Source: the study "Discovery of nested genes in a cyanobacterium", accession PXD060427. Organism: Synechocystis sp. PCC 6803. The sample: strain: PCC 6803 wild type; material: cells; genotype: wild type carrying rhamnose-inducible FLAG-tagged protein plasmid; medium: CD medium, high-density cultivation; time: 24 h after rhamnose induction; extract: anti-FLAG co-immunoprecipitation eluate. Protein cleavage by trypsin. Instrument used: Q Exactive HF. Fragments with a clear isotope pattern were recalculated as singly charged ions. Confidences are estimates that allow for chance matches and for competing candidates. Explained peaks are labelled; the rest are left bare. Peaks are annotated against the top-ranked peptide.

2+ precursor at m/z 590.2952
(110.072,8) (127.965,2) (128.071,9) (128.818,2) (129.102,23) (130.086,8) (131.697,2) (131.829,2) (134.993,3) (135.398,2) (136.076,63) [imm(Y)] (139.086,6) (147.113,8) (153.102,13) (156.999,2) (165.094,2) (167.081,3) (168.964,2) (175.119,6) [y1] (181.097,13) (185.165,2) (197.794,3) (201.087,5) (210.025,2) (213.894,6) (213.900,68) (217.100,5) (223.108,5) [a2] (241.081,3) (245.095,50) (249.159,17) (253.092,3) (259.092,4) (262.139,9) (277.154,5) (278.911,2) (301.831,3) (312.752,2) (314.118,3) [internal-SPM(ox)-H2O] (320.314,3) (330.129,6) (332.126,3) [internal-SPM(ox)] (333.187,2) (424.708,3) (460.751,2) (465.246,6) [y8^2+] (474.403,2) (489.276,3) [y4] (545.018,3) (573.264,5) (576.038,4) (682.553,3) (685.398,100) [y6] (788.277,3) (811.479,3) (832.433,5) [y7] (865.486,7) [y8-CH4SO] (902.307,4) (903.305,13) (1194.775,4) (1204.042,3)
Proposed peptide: YSPM(ox)PVSVQR [98%]
Calculated mass: 1178.5754 Da; Backbone bonds with an ion: 5 of 9; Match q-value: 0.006; From protein: UPF0367 protein ssl1972 (ssl1972, P72925); Residues: 10-19; Measured neutral mass: 1178.576 Da